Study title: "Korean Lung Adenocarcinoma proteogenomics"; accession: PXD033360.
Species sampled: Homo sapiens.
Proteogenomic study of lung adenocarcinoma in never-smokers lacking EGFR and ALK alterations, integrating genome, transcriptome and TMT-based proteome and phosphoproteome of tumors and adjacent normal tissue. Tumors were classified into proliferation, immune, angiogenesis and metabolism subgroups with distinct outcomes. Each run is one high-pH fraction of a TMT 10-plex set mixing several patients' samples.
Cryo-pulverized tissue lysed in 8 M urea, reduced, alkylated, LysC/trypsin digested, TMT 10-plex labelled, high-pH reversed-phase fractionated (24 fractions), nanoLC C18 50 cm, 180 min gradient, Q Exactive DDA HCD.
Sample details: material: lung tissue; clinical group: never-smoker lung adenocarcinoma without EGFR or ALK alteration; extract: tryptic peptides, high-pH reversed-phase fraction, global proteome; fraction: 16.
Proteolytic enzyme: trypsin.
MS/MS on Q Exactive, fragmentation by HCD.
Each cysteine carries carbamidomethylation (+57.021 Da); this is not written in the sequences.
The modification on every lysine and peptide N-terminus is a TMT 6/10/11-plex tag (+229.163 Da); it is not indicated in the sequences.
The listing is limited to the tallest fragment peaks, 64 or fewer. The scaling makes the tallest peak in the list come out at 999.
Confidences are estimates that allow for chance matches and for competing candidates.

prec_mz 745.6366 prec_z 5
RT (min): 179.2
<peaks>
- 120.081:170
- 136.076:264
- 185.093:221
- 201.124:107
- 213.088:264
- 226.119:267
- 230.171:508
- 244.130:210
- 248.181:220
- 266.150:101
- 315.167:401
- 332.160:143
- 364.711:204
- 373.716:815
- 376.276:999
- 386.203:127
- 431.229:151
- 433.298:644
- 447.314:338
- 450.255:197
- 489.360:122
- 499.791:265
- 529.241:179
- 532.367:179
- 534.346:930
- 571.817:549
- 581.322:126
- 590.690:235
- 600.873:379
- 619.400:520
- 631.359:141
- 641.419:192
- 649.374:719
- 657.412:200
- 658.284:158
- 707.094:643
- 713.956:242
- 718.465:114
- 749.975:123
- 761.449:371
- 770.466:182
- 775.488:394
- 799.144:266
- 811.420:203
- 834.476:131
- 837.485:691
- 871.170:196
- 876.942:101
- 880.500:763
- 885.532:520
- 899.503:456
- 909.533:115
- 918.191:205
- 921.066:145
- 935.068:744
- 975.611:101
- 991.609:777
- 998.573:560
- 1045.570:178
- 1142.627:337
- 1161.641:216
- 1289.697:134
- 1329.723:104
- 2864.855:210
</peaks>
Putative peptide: AIISNKDILATNGVIHYIDELLIPDSAK
Estimated probability: 98%
Mods: only the fixed ones
Chemical formula: C161[13C]12H286N37[15N]3O49
Calculated monoisotopic mass: 3723.1431 Da
Precursor error: +0.9 ppm
Explained intensity: 58%
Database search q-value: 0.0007
Protein match: Transforming growth factor-beta-induced protein ig-h3 (TGFBI, Q15582)
Location: 350-377
Observed mass: 3723.147 Da
Residues the ladder does not order: A1-D7, A10-G13
Ion assignments: 376.276 = y1+, 447.314 = y2+, 534.346 = y3+, 649.374 = y4+, 373.716 = y5++, 600.873 = b7++, 657.412 = b8++, 713.956 = b9++, 885.532 = b13++, 935.068 = b14++, 991.609 = b15++, 707.094 = b16+++, 761.449 = b17+++, 799.144 = b18+++, 837.485 = b19+++, 880.500 = b20+++, 918.191 = b21+++, 631.359 = y4-H2O+, 364.711 = y5-H2O++, 185.093 = internal-PD-CO, 201.124 = internal-IS, 213.088 = internal-PD, 315.167 = internal-ISN, 529.241 = internal-HYID, 136.076 = Imm-Y, 230.171 = intact tag